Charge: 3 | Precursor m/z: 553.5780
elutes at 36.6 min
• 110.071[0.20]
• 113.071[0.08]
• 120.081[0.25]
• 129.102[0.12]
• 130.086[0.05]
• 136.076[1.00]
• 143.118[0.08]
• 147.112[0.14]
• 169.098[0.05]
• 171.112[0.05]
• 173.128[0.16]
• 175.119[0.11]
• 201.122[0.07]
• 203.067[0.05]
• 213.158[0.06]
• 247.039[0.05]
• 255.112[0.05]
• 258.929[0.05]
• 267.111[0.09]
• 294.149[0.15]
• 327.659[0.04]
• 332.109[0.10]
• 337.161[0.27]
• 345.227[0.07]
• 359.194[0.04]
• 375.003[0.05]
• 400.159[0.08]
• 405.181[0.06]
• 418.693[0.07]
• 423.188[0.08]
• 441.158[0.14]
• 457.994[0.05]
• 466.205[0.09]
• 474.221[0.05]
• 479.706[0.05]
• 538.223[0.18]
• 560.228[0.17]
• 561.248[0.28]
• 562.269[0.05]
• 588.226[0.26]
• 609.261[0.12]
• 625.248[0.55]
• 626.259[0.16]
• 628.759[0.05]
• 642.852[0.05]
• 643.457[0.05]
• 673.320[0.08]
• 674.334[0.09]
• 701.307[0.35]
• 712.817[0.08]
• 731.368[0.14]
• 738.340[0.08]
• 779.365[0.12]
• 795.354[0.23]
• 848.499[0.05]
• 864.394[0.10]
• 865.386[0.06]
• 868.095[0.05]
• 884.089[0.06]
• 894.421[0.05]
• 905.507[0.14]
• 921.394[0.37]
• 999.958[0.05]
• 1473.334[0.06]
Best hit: GMDHFLYGLSDEM(ox)K
How sure: 0.99
Elemental formula: C72H107N17O24S2; Calculated monoisotopic mass: 1657.7116 Da; Precursor mass error: +0.3 ppm; Explained intensity: 68%; Cleavages seen: 10 of 13
Annotation: 136.076 is Y immonium | 625.248 is y5 | 921.394 is b8 | 701.307 is b6 | 561.248 is b10^2+ | 588.226 is b5 | 120.081 is F immonium | 795.354 is y7 | 110.071 is H immonium | 538.223 is y4 | 560.228 is a5 | 173.128 is internal LS-28 | 294.149 is y2 | 147.112 is y1 | 441.158 is b4 | 129.102 is y1-18 | 332.109 is internal SDE | 674.334 is y6-64 | 423.188 is y3 | 400.159 is internal DHF | 143.118 is internal GL-28 | 738.340 is y6 | 201.122 is internal LS | 405.181 is y3-18 | 171.112 is internal GL | 894.421 is y8-64 | 130.086 is y1-17 | 479.706 is y8^2+ | 474.221 is y4-64 | 203.067 is internal SD | 359.194 is y3-64

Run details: Organism(s): Homo sapiens. The protein sample was treated with trypsin for digestion. Ions fragmented via HCD.